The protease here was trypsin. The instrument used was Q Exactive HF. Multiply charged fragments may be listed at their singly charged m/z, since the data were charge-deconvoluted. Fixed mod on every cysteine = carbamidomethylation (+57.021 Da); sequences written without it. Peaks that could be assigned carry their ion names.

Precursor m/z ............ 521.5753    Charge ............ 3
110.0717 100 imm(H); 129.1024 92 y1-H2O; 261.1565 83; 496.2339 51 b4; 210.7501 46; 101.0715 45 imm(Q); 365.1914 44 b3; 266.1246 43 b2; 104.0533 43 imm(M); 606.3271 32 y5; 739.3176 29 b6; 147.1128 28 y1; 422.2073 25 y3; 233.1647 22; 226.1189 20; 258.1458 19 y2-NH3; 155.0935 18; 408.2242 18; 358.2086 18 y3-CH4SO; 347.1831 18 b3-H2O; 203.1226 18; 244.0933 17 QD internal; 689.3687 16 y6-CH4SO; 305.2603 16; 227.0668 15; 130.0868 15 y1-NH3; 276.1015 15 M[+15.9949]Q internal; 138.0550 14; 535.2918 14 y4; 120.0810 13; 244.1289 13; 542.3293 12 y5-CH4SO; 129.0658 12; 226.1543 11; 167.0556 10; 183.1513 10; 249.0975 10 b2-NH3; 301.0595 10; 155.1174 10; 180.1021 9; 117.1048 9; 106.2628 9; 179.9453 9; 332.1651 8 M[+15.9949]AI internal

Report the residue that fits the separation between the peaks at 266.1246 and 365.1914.
Delta = 99.0668; match: valine (V) (residue mass 99.0684).

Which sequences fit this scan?
HQVMQDAM[+15.9949]AIM[+15.9949]QK (prob. 99%)

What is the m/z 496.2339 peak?
Ion: b4. m/z: 496.2339. Corresponds to the first 4 residues (HQVM), charge 1+.

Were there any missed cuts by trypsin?
No.

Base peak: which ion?
m/z 110.0717 represents imm(H), namely the immonium ion of histidine.